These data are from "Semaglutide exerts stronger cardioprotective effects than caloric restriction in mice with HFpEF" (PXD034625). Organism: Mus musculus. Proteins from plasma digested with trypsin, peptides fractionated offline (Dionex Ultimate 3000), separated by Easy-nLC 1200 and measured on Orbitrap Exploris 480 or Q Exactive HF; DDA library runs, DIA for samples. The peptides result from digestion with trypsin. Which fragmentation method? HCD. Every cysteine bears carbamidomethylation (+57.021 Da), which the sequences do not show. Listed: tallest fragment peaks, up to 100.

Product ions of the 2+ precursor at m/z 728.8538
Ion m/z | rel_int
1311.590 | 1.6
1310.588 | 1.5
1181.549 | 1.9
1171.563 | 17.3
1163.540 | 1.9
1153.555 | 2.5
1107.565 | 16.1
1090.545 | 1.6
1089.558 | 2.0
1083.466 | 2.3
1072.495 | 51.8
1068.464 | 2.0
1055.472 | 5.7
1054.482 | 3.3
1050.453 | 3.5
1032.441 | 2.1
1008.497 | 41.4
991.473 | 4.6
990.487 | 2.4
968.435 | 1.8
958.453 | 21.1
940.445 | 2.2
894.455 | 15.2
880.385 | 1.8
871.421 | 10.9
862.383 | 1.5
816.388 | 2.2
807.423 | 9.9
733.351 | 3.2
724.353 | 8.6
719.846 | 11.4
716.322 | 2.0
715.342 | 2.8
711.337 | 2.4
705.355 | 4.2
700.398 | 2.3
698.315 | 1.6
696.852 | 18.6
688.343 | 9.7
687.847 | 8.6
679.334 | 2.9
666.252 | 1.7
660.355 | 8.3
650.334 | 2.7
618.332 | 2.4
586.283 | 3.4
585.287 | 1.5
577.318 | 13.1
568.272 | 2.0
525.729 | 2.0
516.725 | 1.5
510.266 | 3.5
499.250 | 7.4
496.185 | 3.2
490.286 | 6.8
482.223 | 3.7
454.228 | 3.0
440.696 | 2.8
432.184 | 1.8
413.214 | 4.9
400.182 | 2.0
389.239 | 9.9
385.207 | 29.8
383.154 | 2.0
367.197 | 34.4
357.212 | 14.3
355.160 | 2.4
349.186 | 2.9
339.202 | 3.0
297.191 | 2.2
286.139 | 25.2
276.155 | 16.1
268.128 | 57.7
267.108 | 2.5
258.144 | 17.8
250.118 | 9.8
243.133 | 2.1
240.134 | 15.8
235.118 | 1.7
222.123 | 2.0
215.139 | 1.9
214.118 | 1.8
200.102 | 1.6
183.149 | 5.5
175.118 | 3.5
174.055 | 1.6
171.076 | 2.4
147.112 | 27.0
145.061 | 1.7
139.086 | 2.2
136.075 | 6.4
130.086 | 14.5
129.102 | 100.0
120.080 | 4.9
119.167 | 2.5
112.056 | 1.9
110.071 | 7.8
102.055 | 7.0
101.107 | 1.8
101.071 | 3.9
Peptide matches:
1. (fo)-EKVNSFM(ox)STLEK [85%]
2. other [15%]
Modifications: formylation on the N-terminus and oxidation on M7; Elemental formula: C62H101N15O23S; Error: +1.0 ppm; Share of listed intensity explained: 82%; Cleavages seen: 11 of 11; Organism: Mus musculus; Neutral mass: 1455.693 Da; Order taken from the database: none
Matched peaks:
y1-H2O: 129.102
b2-H2O: 268.128
y9: 1072.495
y9-CH4SO: 1008.497
b3-H2O: 367.197
b3: 385.207
y1: 147.112
b2: 286.139
y8: 958.453
parent-CH4SO(2+): 696.852
a2: 258.144
y10: 1171.563
y10-CH4SO: 1107.565
y2: 276.155
y8-CH4SO: 894.455
y1-NH3: 130.086
a3: 357.212
y5: 577.318
parent-H2O(2+): 719.846
y7: 871.421
y7-CH4SO: 807.423
y3: 389.239
y6: 724.353
y6-CH4SO: 660.355
b4: 499.250
immonium E: 102.055
y4: 490.286
y9-NH3: 1055.472
immonium F: 120.080
a6: 705.355
b4-NH3: 482.223
b9-H2O: 1050.453
b5: 586.283
y9-H2O: 1054.482
internal-NSFM(ox): 496.185
b6: 733.351
b6-H2O: 715.342
b7(2+): 440.696
y11(2+): 650.334
y10-H2O: 1153.555
y11-CH4SO(2+): 618.332
b7-CH4SO: 816.388
y8-H2O: 940.445
internal-LE: 243.133
b5-H2O: 568.272
b9: 1068.464
b9-H2O(2+): 525.729
b6-NH3: 716.322
b10: 1181.549
internal-TL: 215.139
b10-H2O: 1163.540
immonium K: 101.107
b7-NH3(2+): 432.184
b7: 880.385
internal-VN: 214.118
b11 isotope: 1311.590
b11: 1310.588
b7-H2O: 862.383